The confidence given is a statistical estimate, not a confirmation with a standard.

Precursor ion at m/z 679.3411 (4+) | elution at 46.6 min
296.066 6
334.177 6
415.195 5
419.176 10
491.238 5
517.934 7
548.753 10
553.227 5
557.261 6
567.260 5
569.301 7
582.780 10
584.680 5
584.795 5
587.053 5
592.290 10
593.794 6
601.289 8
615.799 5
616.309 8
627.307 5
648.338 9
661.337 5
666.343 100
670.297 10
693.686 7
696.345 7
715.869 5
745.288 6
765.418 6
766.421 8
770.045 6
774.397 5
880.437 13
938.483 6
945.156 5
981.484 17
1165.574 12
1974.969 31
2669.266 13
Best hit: NTITKTDADGNVISTTTTDVPTSFSK - 90%
PTMs: none; Formula: C114H188N30O46; Precursor error: +2.2 ppm; Matched intensity: 47%; Source protein: Porin (SAMN05444388_101124, A0A1M5FVJ1); Position in protein: 305-330; Organism: Flavobacterium johnsoniae; Neutral mass: 2713.335 Da; Order not fixed by the main ion series: N1-D7, A8-V12, I13-T15, P21-K26
Assigned peaks:
m/z 666.343: y6
m/z 981.484: y9
m/z 880.437: y8
m/z 1165.574: y11-H2O
m/z 419.176: int. TTTD
m/z 592.290: y11^2
m/z 648.338: y6-H2O
m/z 557.261: b11-H2O^2
m/z 765.418: y7
m/z 774.397: b7
m/z 615.799: b12^2

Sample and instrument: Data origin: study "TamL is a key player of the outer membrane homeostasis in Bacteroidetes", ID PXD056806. Source organism: Flavobacterium johnsoniae. Digestion was done with trypsin. Spectra were acquired on timsTOF Pro.